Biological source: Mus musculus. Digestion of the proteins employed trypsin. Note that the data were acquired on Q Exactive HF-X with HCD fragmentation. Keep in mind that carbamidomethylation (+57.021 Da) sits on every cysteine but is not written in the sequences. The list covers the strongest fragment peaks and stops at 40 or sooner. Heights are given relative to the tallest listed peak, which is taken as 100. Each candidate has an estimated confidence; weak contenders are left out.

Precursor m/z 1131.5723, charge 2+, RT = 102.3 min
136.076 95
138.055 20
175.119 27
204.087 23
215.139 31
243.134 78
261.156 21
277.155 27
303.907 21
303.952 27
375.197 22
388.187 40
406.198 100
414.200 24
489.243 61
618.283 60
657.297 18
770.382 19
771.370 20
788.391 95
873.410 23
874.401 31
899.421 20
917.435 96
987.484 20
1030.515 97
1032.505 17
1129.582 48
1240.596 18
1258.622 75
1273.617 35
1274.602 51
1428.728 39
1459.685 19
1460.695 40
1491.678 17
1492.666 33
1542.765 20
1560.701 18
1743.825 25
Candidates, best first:
#1 ELYLSNNGIEVIEGLENNNK | 0.99
Calculated mass: 2261.1176 Da
Precursor error: +5.5 ppm
Matched intensity: 77%
Cleavages seen: 14 of 19
Protein: Protein phosphatase 1 regulatory subunit 7 (Ppp1r7, Q3UM45)
Protein positions: 257-276
Taxon: Mus musculus
Observed mass: 2261.130 Da
Peak assignments: 261.156 [y2 +NK], 375.197 [y3 +N], 489.243 [y4 +N], 618.283 [y5 +E], 788.391 [y7 +GL], 917.435 [y8 +E], 1030.515 [y9 +I], 1129.582 [y10 +V], 1258.622 [y11 +E], 1428.728 [y13 +GI], 1542.765 [y14 +N], 1743.825 [y16 +SN], 243.134 [b2 +EL], 406.198 [b3 +Y], 770.382 [y7-H2O], 771.370 [y7-NH3], 899.421 [y8-H2O], 1240.596 [y11-H2O], 388.187 [b3-H2O], 873.410 [b8-H2O], 874.401 [b8-NH3], 987.484 [b9-NH3], 215.139 [a2], 277.155 [internal-LY], 414.200 [internal-NGIE], 136.076 [Y immonium]